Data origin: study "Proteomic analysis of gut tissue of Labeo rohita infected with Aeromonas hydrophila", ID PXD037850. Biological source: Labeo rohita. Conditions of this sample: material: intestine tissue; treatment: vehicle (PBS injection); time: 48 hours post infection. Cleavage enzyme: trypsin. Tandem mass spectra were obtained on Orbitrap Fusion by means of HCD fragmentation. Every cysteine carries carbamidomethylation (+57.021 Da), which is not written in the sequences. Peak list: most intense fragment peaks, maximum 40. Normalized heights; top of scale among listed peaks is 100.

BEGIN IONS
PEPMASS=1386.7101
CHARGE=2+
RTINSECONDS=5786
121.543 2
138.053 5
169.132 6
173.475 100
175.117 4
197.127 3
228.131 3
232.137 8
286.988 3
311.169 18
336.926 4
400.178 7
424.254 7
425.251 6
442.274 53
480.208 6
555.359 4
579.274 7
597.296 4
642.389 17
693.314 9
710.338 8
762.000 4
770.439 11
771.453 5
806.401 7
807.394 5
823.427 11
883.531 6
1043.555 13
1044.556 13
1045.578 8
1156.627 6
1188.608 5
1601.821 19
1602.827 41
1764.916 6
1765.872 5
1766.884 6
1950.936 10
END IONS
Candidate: IDGNPVNLGQYPNSFICLQSLPIGR (prob. 99%)
Explained intensity: 56%; Cleavages seen: 14 of 24; From protein: Mimecan (ROHU_013002, A0A498N7R3); Species: Labeo rohita; Neutral mass: 2771.406 Da; Order not shown by the fragments: I1-N4, P5-N7, G9-Q10, P12-F15, P22-I23
Marked peaks:
mz,ion
175.12,y1
232.14,y2
442.27,y4
555.36,y5
642.39,y6
770.44,y7
883.53,y8
1043.56,y9
1156.63,y10
1601.82,y14
1764.92,y15
400.18,b4
710.34,b7
823.43,b8
425.25,y4-NH3
480.21,b5-NH3
579.27,b6-NH3
693.31,b7-NH3
806.40,b8-NH3
169.13,internal-PV-CO
197.13,internal-PV
228.13,internal-NL
311.17,internal-NPV
424.25,internal-PVNL
1044.56,y9 iso1